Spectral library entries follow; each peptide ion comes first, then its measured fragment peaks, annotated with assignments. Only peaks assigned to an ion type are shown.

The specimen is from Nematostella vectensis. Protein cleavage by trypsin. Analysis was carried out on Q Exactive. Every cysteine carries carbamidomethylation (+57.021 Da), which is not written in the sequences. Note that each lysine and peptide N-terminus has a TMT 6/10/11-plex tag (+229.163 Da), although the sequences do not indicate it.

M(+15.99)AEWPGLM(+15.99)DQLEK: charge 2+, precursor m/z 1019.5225
* {230.169, 100} "whole tag"
* {376.274, 57} "y1"
* {377.204, 16} "b1"
* {384.243, 15} "b2-CH4SO"
* {420.246, 5} "a2"
* {448.241, 6} "b2"
* {505.316, 20} "y2"
* {513.285, 86} "b3-CH4SO"
* {577.283, 28} "b3"
* {618.400, 12} "y3"
* {735.368, 11} "a4"
* {746.458, 33} "y4"
* {763.361, 20} "b4"
* {853.436, 6} "b6-CH4SO"
* {861.486, 10} "y5"
* {944.523, 10} "y6-CH4SO"
* {966.520, 8} "b7-CH4SO"
* {987.524, 5} "precursor-CH4SO^2+"
* {1211.678, 58} "y9-CH4SO"
* {1275.674, 13} "y9"
ID confidence: near certain

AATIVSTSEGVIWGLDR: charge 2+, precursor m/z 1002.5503
* {112.087, 8} "imm. R-NH3"
* {157.108, 3} "y1-H2O"
* {158.092, 8} "y1-NH3"
* {175.118, 100} "y1"
* {230.169, 79} "whole tag"
* {244.107, 4} "int(WG)"
* {273.118, 10} "y2-NH3"
* {273.211, 31} "a1"
* {290.145, 5} "y2"
* {301.206, 63} "b1"
* {344.248, 16} "a2"
* {357.191, 4} "int(IWG)"
* {372.243, 51} "b2"
* {443.223, 6} "y4-NH3"
* {445.295, 11} "a3"
* {455.280, 10} "b3-H2O"
* {460.250, 11} "y4"
* {473.291, 70} "b3"
* {558.379, 14} "a4"
* {568.363, 12} "b4-H2O"
* {586.373, 48} "b4"
* {646.329, 13} "y5"
* {657.448, 4} "a5"
* {685.442, 39} "b5"
* {759.413, 5} "y6"
* {772.473, 14} "b6"
* {855.512, 9} "b7-H2O"
* {873.522, 5} "b7"
* {915.500, 21} "y8"
* {942.540, 5} "b8-H2O"
* {993.546, 3} "precursor-H2O^2+"
* {1044.540, 4} "y9"
* {1071.590, 6} "b9-H2O"
* {1089.595, 6} "b9"
* {1131.573, 8} "y10"
* {1146.615, 15} "b10"
* {1232.622, 7} "y11"
* {1245.685, 12} "b11"
* {1319.653, 20} "y12"
* {1358.768, 5} "b12"
* {1418.722, 16} "y13"
* {1531.804, 7} "y14"
* {1632.850, 6} "y15"
* {1703.893, 6} "y16"
ID confidence: near certain

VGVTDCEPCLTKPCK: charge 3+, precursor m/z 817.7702
* {102.055, 5} "imm. E"
* {133.042, 5} "imm. C(cam)"
* {230.095, 5} "int(PC-CO)"
* {230.169, 100} "whole tag"
* {258.089, 6} "int(PC)"
* {301.242, 20} "a1"
* {329.237, 25} "b1"
* {376.274, 16} "y1"
* {386.258, 15} "b2"
* {457.332, 9} "a3"
* {485.326, 19} "b3"
* {536.304, 5} "y2"
* {586.373, 8} "b4"
* {633.356, 87} "y3"
* {701.400, 33} "b5"
* {829.477, 7} "int(PCLTK)"
* {861.428, 10} "b6"
* {962.477, 10} "a7"
* {990.469, 35} "b7"
* {990.611, 20} "y4"
* {1091.660, 20} "y5"
* {1204.743, 12} "y6"
* {1247.554, 5} "b9"
* {1360.639, 3} "b10"
* {1364.772, 4} "y7"
* {1461.827, 59} "y8"
* {1590.866, 3} "y9"
* {1750.896, 18} "y10"
* {1790.944, 12} "a12"
* {1800.930, 5} "b12-H2O"
* {1818.939, 26} "b12"
* {1865.913, 5} "y11"
* {1966.970, 12} "y12"
* {2066.035, 3} "y13"
* {2123.061, 17} "y14"
ID confidence: near certain

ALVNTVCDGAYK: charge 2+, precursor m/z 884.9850
* {133.042, 4} "imm. C(cam)"
* {136.074, 8} "imm. Y"
* {230.169, 72} "whole tag"
* {273.211, 14} "a1"
* {301.206, 44} "b1"
* {376.274, 32} "y1"
* {386.295, 15} "a2"
* {414.290, 53} "b2"
* {485.363, 7} "a3"
* {513.358, 35} "b3"
* {539.337, 15} "y2"
* {610.373, 8} "y3"
* {627.400, 22} "b4"
* {667.395, 100} "y4"
* {700.452, 6} "a5"
* {710.437, 5} "b5-H2O"
* {728.447, 22} "b5"
* {782.422, 22} "y5"
* {799.521, 4} "a6"
* {809.503, 5} "b6-H2O"
* {827.516, 14} "b6"
* {942.451, 26} "y6"
* {959.552, 3} "a7"
* {987.545, 10} "b7"
* {1041.521, 9} "y7"
* {1085.546, 4} "b8-NH3"
* {1102.572, 31} "b8"
* {1142.570, 7} "y8"
* {1159.591, 3} "b9"
* {1230.629, 4} "b10"
* {1256.611, 17} "y9"
* {1355.680, 8} "y10"
* {1393.693, 3} "b11"
* {1468.769, 4} "y11"
ID confidence: near certain